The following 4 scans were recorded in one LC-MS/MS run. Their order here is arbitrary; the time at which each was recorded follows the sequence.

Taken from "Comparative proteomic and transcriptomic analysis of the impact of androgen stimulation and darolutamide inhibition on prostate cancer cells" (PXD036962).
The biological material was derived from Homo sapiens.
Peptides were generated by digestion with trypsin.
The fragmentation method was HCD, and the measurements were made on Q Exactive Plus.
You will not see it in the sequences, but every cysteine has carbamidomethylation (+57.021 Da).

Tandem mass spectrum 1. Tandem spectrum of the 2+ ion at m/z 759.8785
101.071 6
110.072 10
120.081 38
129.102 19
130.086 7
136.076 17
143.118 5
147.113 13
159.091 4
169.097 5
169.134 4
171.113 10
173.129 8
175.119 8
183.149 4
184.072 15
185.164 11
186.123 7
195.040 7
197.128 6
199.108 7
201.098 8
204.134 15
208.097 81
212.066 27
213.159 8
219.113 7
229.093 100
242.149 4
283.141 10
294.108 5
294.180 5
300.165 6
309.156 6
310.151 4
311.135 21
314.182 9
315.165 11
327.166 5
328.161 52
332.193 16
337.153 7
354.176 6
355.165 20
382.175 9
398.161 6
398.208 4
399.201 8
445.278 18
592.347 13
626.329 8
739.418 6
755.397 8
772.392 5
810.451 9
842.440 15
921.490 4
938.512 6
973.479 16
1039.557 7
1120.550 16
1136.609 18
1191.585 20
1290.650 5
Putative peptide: NNVAFMSYFLQGK (confident)
Labelled peaks:
y1 147.113
y2 204.134
y3 332.193
y4 445.278
y5 592.347
y7 842.440
y8 973.479
y9 1120.550
y10 1191.585
y11 1290.650
b2 229.093
b3 328.161
b4 399.201
y1-H2O 129.102
y1-NH3 130.086
y2-H2O 186.123
y3-H2O 314.182
y3-NH3 315.165
b2-NH3 212.066
b3-H2O 310.151
b3-NH3 311.135
b4-NH3 382.175
a2 201.098
a3 300.165
internal VA-CO 143.118
internal VA 171.113
internal AF 219.113
internal LQ 242.149
imm Q 101.071
imm F 120.081
imm Y 136.076
Eluted at 84.2 min

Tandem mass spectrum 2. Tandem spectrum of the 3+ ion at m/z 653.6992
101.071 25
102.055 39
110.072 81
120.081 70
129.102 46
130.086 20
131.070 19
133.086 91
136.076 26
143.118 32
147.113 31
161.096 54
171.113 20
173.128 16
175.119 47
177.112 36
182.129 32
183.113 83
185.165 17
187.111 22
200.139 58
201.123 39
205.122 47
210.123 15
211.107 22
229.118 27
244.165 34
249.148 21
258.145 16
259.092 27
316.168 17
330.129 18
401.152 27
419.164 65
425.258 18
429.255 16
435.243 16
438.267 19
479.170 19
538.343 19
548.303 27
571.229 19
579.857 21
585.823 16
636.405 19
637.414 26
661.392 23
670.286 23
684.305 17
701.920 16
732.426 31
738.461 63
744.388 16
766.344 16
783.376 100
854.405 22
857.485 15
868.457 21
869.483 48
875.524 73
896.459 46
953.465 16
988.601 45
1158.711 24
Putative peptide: QVEEAMLAVLHTVLLHR (confident)
Labelled peaks:
y1 175.119
y3 425.258
y4 538.343
y5 637.414
y6 738.461
y7 875.524
y7++ 438.267
y8 988.601
y10 1158.711
y10++ 579.857
y11++ 636.405
y12++ 701.920
y7-H2O++ 429.255
y15-H2O++ 857.485
b2-H2O 210.123
b2-NH3 211.107
b6-H2O 670.286
b7-H2O 783.376
b8-H2O 854.405
b9-H2O 953.465
a1 101.071
a2 200.139
internal AML 316.168
internal EEA 330.129
imm E 102.055
imm H 110.072
Probable co-eluting peptide: VIHDNFGIVEGLM[+15.9949]TTVHAITATQK, 4+, precursor 653.60. Ions: y1 147.113, y5 548.303, y6 661.392, y7 732.426, y8 869.483, b8 896.459
Eluted at 95.9 min

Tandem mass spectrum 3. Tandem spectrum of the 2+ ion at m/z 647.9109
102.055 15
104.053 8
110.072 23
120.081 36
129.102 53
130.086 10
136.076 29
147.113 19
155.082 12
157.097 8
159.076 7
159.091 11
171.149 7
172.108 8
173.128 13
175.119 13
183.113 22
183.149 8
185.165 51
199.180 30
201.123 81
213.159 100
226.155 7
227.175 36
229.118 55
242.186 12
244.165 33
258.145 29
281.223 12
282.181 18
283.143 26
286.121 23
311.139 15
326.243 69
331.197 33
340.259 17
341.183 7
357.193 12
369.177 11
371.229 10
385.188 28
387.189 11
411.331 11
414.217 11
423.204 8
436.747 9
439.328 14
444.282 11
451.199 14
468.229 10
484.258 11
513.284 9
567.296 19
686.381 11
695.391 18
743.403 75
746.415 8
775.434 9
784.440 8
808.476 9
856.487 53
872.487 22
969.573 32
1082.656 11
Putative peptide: VLILLGGNALSPK (confident)
Labelled peaks:
y1 147.113
y2 244.165
y3 331.197
y4 444.282
y7 686.381
y8 743.403
y9 856.487
y10 969.573
y11 1082.656
b2 213.159
b3 326.243
b4 439.328
y1-H2O 129.102
y1-NH3 130.086
y2-H2O 226.155
a2 185.165
a4 411.331
internal LIL 340.259
Eluted at 76.7 min

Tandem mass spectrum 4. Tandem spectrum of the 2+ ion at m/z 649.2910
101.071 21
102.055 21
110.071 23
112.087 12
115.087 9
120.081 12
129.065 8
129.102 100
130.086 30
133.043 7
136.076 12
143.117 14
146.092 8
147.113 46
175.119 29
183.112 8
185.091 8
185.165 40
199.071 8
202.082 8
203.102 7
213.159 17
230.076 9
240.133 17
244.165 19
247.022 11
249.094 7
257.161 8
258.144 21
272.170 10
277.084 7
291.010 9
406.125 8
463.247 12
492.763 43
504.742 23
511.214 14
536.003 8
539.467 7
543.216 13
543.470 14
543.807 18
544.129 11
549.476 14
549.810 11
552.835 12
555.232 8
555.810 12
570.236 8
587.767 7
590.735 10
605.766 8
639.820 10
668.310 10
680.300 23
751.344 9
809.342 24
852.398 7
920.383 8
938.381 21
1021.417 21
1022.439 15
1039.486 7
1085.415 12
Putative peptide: IVM[+15.9949]EEGCSTQK (confident)
Labelled peaks:
y1 147.113
y4 463.247
y6 680.300
y7 809.342
y8 938.381
y9 1085.415
y9++ 543.216
b2 213.159
y1-H2O 129.102
y1-NH3 130.086
y2-H2O 257.161
y2-NH3 258.144
y8-H2O 920.383
y9-CH4SO 1021.417
y9-CH4SO++ 511.214
a2 185.165
internal M[+15.9949]EE 406.125
imm Q 101.071
imm E 102.055
imm C(cam) 133.043
Eluted at 20.3 min